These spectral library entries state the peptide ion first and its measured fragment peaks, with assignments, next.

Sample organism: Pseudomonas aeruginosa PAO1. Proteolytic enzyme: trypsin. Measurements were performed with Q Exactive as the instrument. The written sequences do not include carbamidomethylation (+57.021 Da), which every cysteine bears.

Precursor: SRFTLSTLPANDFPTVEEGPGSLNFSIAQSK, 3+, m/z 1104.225
234.1443;14 <y2>
362.2037;7 <y3>
398.1660;25 <internal PAND>
427.2183;8 <internal PTVE>
433.2400;26 <y4>
517.2410;8
545.2351;10 <internal PANDF>
546.3205;7 <y5>
556.2626;8 <internal PTVEE>
605.3383;8 <b5>
616.3240;7 <y6-17>
624.8331;18 <y12^2>
633.3591;15 <y6>
653.3477;12 <y13^2>
692.3708;6 <b6>
780.4229;12 <y7>
793.4228;8 <b7>
862.4744;4
878.5102;16 <a8>
894.4664;25 <y8>
906.5022;100 <b8>
930.9728;14 <y18^2>
937.4744;4
937.9603;5
970.4901;4
1007.5561;17 <y9>
1041.5328;9
1074.5898;6 <b10>
1094.5743;11 <y10>
1097.5079;7
1098.5326;7 <precursor-17^3>
1151.6146;6 <y11>
1156.5999;7
1188.6417;7 <b11>
1203.5865;4
1213.5709;11
1231.6292;4 <y12-17>
1248.6558;47 <y12>
1300.6168;13
1303.6633;39 <b12>
1305.6736;56 <y13>
1307.6682;6
1416.7205;6 <y14-18>
1422.7406;6 <a13>
1434.7186;29 <y14>
1450.7279;63 <b13>
1463.6884;9
1546.7645;4
1550.7134;22
1563.7662;33 <y15>
1585.6755;16
1586.6506;12
1663.8068;13
1747.8906;10 <b16>
1763.8861;6 <y17>
1860.9366;25 <y18>
1873.9569;5
1874.9288;6
1876.9263;7 <b17>
2006.0072;11 <b18>
2006.9812;11
2063.0234;15 <b19>
2063.9944;17
2064.9631;5
Posterior probability: 0.99

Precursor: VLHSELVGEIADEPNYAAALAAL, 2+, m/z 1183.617
185.1280;20 <y2-18>
203.1385;16 <y2>
212.1023;36 <internal PN>
256.1646;37 <y3-18>
300.1541;21 <internal GEI>
327.2018;24 <internal AAAL>
347.1701;14
350.2179;15 <b3>
375.1654;34 <internal PNY>
398.2391;18
446.2026;27 <internal PNYA>
486.2121;12
517.2391;28 <internal PNYAA>
566.2911;28 <b5>
588.2757;26 <internal PNYAAA>
615.2596;11
679.3755;50 <b6>
690.2699;11
701.3622;13
772.3965;14
778.4470;67 <b7>
802.4000;13 <b15^2>
827.3994;10
832.3393;14
835.4717;18 <b8>
862.9020;10
865.4401;11
869.9277;13
870.4280;17
875.4267;12 <b16-17^2>
883.9344;35 <b16^2>
884.4331;42 <b16^2 iso1>
898.4232;10
898.9246;13
903.3753;9
905.9420;13
910.9435;12 <b17-17^2>
919.4506;32 <b17^2>
932.4488;11
933.9486;9
934.4376;10
941.4574;18
946.4597;15 <b18-17^2>
954.9692;36 <b18^2>
964.5060;59 <b9>
981.9843;11 <b19-17^2>
990.4908;23 <b19^2>
990.9868;35 <b19^2 iso1>
1016.4600;11
1047.5332;9
1077.5898;55 <b10>
1148.6290;40 <b11>
1219.6659;10
1263.6576;41 <b12>
1365.7041;10
1392.6998;100 <b13>
1544.7462;11
1603.8035;12 <b15>
1766.8517;11 <b16>
1837.8969;12 <b17>
1838.8995;16 <b17 iso1>
1908.9557;12 <b18>
1909.9319;18
1979.9824;11 <b19>
Posterior probability: 0.99

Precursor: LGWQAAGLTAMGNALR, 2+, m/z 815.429
120.0805;11
129.1019;16
136.0752;8
141.1016;3
159.0912;60 <W immonium>
171.1122;7 <b2>
175.1185;19 <y1>
178.0535;7
183.1121;4
187.0865;4
187.1438;7 <internal LT-28>
195.0138;4
199.1799;7
201.1227;4
204.1127;4
210.0247;17
215.1378;4 <internal LT>
228.1338;12
244.1073;16 <internal GW>
284.1243;4
298.1165;4
313.1851;12 <internal AAGL>
315.1436;23 <internal WQ>
357.1897;13 <b3>
372.1663;13 <internal GWQ>
374.2181;11
424.2185;4
443.2032;10 <internal GWQA>
483.2896;3
485.2499;12 <b4>
511.2654;8
514.2429;3
528.2927;8 <a5>
530.3039;13 <y5>
539.2639;4 <b5-17>
556.2876;11 <b5>
582.2988;4
596.3766;8
628.3353;4 <y13-18^2>
656.3378;3
661.3416;13 <y6>
664.3757;16
692.8469;3
732.3806;23 <y7>
797.4214;4 <b8>
805.9398;7
806.4285;4 <precursor-18^2>
833.4287;59 <y8>
946.5132;28 <y9>
1003.5320;100 <y10>
1033.4796;4
1044.5220;4
1046.5614;14
1070.5551;3
1074.5703;82 <y11>
1083.5835;4
1084.5975;8
1098.5874;13
1102.4272;7
1145.6084;86 <y12>
1187.6508;4
1256.6443;7 <y13-17>
1273.6702;19 <y13>
1401.7627;4
Posterior probability: 0.99